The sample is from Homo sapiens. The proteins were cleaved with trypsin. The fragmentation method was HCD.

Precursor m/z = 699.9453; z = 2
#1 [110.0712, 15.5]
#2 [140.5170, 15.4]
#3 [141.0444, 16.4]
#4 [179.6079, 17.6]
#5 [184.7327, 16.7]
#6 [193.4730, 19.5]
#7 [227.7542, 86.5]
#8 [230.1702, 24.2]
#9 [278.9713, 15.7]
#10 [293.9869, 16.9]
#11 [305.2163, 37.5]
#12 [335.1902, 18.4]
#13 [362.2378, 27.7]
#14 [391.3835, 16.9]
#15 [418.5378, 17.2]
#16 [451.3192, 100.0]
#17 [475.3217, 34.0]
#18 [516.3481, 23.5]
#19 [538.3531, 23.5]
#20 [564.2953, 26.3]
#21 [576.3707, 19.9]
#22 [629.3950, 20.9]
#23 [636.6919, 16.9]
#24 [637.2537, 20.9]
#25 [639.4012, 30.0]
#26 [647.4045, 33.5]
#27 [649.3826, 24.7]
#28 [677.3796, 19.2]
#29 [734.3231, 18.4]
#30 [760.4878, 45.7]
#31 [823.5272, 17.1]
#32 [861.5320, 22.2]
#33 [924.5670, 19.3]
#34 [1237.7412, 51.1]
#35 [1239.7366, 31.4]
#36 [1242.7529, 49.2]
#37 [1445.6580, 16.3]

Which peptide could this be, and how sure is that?
(tmtpro)-GITALTSK(tmtpro)
Match probability: 99%

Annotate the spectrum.
451.3192 y1, 538.3531 y2, 639.4012 y3, 823.5272 y5, 924.5670 y6, 362.2378 b1, 475.3217 b2, 576.3707 b3, 647.4045 b4, 760.4878 b5, 861.5320 b6, 629.3950 b4-H2O, 305.2163 cleaved tag